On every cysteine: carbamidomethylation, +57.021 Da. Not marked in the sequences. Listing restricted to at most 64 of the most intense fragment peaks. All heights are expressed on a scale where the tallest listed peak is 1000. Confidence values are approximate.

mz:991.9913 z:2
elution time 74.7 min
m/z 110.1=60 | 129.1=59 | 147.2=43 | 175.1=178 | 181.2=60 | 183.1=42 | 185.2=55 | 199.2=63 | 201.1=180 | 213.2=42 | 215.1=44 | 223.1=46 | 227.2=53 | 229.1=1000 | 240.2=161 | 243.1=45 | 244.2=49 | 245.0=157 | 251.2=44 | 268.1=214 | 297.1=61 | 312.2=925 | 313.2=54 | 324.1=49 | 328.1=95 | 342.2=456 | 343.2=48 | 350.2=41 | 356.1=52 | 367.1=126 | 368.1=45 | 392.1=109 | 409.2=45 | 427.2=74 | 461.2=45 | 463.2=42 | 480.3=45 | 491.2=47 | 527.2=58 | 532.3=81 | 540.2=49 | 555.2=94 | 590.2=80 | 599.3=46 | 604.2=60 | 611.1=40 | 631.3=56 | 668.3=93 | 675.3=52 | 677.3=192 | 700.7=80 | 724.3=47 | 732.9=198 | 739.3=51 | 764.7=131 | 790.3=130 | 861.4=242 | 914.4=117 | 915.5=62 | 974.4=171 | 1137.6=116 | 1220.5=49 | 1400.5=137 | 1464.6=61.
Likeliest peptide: VEILPM(+15.99)M(+15.99)YLALSYDHR (firm, 99%)
Chemical formula: C89H139N21O26S2
Mass error: +2.0 ppm
Share of listed intensity explained: 53%
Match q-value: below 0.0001
Observed mass: 1981.968 Da
Stretches of unproven order: V1-E2, P5-M7, Y13-D14
Fragment annotation:
175.1  y1
312.2  y2
590.2  y4
677.3  y5
790.3  y6
861.4  y7
974.4  y8
1137.6  y9
764.7  y12++
229.1  b2
342.2  b3
409.2  y3-H2O
324.1  b3-H2O
201.1  a2
110.1  H immonium

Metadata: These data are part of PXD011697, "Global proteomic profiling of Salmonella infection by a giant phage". Taxonomy: Salmonella phage SPN3US. Experimental condition: material: cells; medium: M9CA medium with glucose. Protease: trypsin. These spectra were measured on Orbitrap Fusion Lumos. Fragment m/z values are accurate only to about 0.5.